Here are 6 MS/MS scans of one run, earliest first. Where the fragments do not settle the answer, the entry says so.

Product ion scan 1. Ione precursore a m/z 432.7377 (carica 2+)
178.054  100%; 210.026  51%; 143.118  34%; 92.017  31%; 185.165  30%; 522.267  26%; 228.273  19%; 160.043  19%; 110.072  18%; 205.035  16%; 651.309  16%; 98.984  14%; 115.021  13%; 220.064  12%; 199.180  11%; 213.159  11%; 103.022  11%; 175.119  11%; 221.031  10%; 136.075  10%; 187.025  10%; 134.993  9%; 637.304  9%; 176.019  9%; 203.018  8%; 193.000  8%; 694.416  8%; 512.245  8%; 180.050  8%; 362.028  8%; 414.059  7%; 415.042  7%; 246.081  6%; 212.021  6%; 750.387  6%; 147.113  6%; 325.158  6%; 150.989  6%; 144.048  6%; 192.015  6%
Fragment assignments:
175.119 y1
522.267 y4
651.309 y5
213.159 b2
185.165 a2
136.075 immonium Y
Possible peptides:
- LVEPYSR as its M+1 isotope | moderate

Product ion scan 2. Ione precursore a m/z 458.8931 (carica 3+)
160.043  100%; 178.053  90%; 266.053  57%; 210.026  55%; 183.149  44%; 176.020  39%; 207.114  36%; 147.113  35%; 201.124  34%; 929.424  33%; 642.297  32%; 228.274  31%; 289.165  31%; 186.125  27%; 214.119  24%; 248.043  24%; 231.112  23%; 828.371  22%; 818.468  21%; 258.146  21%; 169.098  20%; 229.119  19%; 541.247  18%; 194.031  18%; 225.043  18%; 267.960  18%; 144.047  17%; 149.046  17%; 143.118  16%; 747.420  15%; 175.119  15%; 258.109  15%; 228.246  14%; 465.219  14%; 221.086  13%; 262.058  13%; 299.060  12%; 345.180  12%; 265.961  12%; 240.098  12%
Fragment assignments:
175.119 y1
289.165 y2
541.247 y4
642.297 y5
828.371 y6
929.424 y7
465.219 y7(2+)
207.114 a2
Possible peptides:
- FSPITWTHDNR as its M+1 isotope | very strong
Chemical formula: C62H88N18O18; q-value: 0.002

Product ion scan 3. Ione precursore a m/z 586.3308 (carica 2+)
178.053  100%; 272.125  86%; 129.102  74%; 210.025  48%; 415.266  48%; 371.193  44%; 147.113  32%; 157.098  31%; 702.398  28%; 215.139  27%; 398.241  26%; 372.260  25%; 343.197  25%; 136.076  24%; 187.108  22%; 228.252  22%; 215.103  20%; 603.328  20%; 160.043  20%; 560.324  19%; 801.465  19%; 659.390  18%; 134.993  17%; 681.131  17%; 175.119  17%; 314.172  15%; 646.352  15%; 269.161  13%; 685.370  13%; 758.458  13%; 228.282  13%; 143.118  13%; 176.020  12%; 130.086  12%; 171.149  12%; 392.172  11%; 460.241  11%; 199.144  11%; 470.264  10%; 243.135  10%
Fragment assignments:
147.113 y1
415.266 y3
603.328 y5
702.398 y6
801.465 y7
157.098 b2
272.125 b3
371.193 b4
470.264 b5
130.086 y1-NH3
398.241 y3-NH3
685.370 y6-NH3
129.102 a2
343.197 a4
171.149 int(VV-CO)
187.108 int(VD-CO)
199.144 int(VV)
215.103 int(VD)
269.161 int(PK[Carbamyl])
314.172 int(VDV)
Possible peptides:
- GVDVVVGMPK[Carbamyl]K | strong
Chemical formula: C51H90N14O15S; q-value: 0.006

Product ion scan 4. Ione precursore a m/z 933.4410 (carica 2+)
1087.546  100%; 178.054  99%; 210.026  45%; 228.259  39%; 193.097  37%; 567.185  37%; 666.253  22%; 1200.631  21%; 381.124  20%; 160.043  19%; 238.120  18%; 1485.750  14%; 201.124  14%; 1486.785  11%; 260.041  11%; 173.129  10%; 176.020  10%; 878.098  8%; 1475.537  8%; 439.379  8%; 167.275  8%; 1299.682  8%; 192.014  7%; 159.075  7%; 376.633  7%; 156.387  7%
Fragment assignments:
1087.546 y10
1200.631 y11
1299.682 y12
1485.750 y14
381.124 b2
567.185 b4
666.253 b5
193.097 a1
159.075 int(TG)
Possible peptides:
- [Carbamidomethyl]-YC[Carbamidomethyl]GEVIPAELETTGNR | weak

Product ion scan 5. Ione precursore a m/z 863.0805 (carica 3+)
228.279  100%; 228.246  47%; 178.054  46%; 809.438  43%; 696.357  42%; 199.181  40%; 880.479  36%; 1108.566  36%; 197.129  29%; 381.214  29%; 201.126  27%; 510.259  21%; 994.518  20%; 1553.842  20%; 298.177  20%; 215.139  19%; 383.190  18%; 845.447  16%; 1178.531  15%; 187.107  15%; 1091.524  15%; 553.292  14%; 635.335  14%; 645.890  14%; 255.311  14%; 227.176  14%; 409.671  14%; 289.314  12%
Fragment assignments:
381.214 y3
510.259 y4
696.357 y6
809.438 y7
880.479 y8
994.518 y9
1108.566 y10
215.139 b2
197.129 b2-H2O
298.177 b3-H2O
187.107 int(SV)
201.126 int(LS)
Possible peptides:
- LTTYFDTC[Carbamidomethyl]DTFINNALSVESFK as its M+1 isotope | strong
Chemical formula: C116H172N26O39S; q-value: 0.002

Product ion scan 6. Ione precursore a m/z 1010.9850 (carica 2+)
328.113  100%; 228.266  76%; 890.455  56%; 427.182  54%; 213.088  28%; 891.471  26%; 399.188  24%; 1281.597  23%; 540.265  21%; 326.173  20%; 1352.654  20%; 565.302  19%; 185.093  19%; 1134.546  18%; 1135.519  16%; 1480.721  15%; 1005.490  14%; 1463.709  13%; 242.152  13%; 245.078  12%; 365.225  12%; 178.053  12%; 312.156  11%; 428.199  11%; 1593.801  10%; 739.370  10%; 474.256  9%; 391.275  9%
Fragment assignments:
365.225 y3
565.302 y5
890.455 y8
1005.490 y9
1134.546 y10
1281.597 y11
1352.654 y12
1480.721 y13
1593.801 y14
213.088 b2
328.113 b3
427.182 b4
540.265 b5
739.370 b7
185.093 a2
399.188 a4
242.152 int(LQ)
245.078 int(ED)
312.156 int(PDV)
326.173 int(PEV)
Possible peptides:
- DPDVLQAFEDPEVAEAFK as its M+1 isotope | very strong
Chemical formula: C91H134N20O32; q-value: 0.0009

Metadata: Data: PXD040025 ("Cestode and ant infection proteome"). Species: Temnothorax nylanderi. The study asks how the cestode Anomotaenia brevis changes its ant intermediate host Temnothorax nylanderi, which lives longer and changes behaviour and colour when infected. Haemolymph proteomes of infected ants and uninfected ants were compared to find parasite-secreted proteins and shifts in host proteins. Haemolymph in ammonium bicarbonate, reduced (DTT), alkylated (iodoacetamide), LysC/trypsin digested, C18 StageTip; nanoLC 50 cm C18, 90 min gradient, Orbitrap Exploris 480 Top20 DDA with HCD. Digest: trypsin. MS2 fragmentation method: HCD.